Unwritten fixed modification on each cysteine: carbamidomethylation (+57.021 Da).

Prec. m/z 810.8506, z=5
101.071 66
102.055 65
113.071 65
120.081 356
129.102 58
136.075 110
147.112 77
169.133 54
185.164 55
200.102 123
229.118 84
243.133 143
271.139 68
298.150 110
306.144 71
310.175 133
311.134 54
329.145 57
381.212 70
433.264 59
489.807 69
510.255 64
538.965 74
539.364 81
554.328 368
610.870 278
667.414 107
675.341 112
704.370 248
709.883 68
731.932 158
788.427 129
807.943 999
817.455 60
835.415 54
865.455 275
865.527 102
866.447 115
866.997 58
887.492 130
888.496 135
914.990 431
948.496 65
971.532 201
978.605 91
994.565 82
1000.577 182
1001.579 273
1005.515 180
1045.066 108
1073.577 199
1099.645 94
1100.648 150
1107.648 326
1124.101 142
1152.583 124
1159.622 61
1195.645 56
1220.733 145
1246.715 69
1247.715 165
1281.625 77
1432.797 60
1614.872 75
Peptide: IGLVRPGTALELLEAQAATGFIVDPVSNLRLPVEEAYK
Certainty: very high
PTMs: none
Calculated monoisotopic mass: 4049.2201 Da
Precursor mass error: -0.9 ppm
Observed mass: 4049.217 Da
Matched peaks:
- 147.112: y1
- 310.175: y2
- 381.212: y3
- 510.255: y4
- 835.415: y7
- 948.496: y8
- 709.883: y12++
- 1614.872: y14
- 807.943: y14++
- 538.965: y14+++
- 865.455: y15++
- 914.990: y16++
- 971.532: y17++
- 1045.066: y18++
- 1073.577: y19++
- 1124.101: y20++
- 1159.622: y21++
- 539.364: b5
- 865.527: b9
- 433.264: b9++
- 978.605: b10
- 489.807: b10++
- 1107.648: b11
- 554.328: b11++
- 1220.733: b12
- 610.870: b12++
- 667.414: b13++
- 731.932: b14++
- 866.997: b17++
- 129.102: y1-H2O
- 200.102: int. AQ
- 229.118: int. VE
- 243.133: int. LE
- 271.139: int. AQA
- 306.144: int. TGF
- 311.134: int. EAQ-H2O
- 329.145: int. EAQ
- 101.071: imm Q
- 102.055: imm E
- 120.081: imm F
- 136.075: imm Y

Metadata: The analysed material came from Homo sapiens. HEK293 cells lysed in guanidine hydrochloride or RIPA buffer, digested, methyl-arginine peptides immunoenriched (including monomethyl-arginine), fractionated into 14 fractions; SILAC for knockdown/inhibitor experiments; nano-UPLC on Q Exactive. Proteins were proteolysed with trypsin. The fragments were produced by HCD.